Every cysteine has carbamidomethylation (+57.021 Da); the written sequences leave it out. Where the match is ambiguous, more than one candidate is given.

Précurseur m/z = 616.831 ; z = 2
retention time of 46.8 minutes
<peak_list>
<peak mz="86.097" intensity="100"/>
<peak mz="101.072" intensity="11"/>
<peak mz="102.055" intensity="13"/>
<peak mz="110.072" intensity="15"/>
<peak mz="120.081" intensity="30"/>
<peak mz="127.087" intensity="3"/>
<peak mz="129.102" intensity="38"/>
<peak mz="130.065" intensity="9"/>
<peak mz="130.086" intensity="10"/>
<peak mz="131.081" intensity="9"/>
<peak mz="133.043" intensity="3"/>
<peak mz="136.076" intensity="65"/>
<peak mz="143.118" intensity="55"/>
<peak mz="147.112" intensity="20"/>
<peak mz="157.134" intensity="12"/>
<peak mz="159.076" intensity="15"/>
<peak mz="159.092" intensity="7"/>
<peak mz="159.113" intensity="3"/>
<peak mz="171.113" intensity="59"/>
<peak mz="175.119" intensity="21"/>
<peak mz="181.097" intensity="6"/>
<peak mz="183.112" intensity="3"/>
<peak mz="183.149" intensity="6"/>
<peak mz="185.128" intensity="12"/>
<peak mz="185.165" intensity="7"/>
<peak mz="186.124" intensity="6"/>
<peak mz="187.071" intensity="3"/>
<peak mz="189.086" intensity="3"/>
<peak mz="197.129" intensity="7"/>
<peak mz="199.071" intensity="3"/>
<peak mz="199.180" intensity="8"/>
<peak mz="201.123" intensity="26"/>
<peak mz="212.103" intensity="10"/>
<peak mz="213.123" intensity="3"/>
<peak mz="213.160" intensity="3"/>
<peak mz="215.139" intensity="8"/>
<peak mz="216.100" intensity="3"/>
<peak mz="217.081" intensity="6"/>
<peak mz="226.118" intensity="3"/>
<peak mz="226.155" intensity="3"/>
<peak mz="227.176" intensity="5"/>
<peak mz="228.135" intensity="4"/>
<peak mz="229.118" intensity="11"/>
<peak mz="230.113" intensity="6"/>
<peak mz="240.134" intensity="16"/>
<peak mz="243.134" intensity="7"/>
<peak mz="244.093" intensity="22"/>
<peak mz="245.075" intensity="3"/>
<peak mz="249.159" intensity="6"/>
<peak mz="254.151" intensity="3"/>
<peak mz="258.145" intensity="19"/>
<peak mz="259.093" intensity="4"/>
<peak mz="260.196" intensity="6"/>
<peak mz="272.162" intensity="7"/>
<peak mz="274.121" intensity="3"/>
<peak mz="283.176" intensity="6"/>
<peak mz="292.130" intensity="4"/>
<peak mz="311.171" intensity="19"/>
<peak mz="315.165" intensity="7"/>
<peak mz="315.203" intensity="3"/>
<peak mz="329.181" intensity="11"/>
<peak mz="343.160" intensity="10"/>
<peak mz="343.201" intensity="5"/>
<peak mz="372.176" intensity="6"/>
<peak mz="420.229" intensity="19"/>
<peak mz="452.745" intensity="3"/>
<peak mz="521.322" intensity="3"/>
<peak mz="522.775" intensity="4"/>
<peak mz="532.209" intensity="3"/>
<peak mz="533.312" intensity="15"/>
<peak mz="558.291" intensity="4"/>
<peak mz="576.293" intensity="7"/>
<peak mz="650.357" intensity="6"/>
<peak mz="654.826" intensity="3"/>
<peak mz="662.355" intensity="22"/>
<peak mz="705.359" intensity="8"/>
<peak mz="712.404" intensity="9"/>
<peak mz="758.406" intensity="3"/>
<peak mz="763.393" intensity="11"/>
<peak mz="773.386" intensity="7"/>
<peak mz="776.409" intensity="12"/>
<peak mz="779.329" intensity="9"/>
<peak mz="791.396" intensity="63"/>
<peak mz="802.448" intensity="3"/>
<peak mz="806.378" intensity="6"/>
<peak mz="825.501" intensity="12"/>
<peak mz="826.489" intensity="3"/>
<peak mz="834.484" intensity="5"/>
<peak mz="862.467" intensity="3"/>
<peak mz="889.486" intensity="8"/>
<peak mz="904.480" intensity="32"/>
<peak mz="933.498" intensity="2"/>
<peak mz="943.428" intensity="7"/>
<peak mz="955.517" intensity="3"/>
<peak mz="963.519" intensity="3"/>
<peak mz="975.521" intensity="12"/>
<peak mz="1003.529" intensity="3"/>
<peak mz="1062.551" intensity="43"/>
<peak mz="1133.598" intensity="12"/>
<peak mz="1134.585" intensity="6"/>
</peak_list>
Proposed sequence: VASAIEELCLK (almost certain, 99%)
Molecular formula: C53H93N13O18S | Share of listed intensity explained: 60% | Cleavages seen: 10 of 10 | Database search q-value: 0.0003 | Order not shown by the fragments: none
Assigned peaks:
y1+	147.112
y2+	260.196
y3+	420.229
y4+	533.312
y5+	662.355
y6+	791.396
y7+	904.480
y7++	452.745
y8+	975.521
y9+	1062.551
y10+	1133.598
b2+	171.113
b3+	258.145
b4+	329.181
y1-H2O+	129.102
y1-NH3+	130.086
y6-H2O+	773.386
y9-H2O++	522.775
y10-H2O++	558.291
b3-H2O+	240.134
b4-H2O+	311.171
a2+	143.118
internal AS-CO	131.081
internal AI-CO	157.134
internal AS	159.076
internal AI	185.128
internal ASA-H2O	212.103
internal IE-CO	215.139
internal ASA	230.113
internal IE	243.134
internal SAI-H2O	254.151
internal EE	259.093
internal SAI	272.162
internal LC	274.121
internal ASAI	343.201
internal IEE	372.176
internal EELC	532.209
imm L/I	86.097
imm E	102.055
imm C(cam)	133.043

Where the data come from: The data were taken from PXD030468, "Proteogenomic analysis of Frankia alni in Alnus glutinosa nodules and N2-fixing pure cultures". Sample details: organism: Frankia alni; strain: ACN14a. For digestion, trypsin was used. Instrument for these spectra: Q Exactive HF.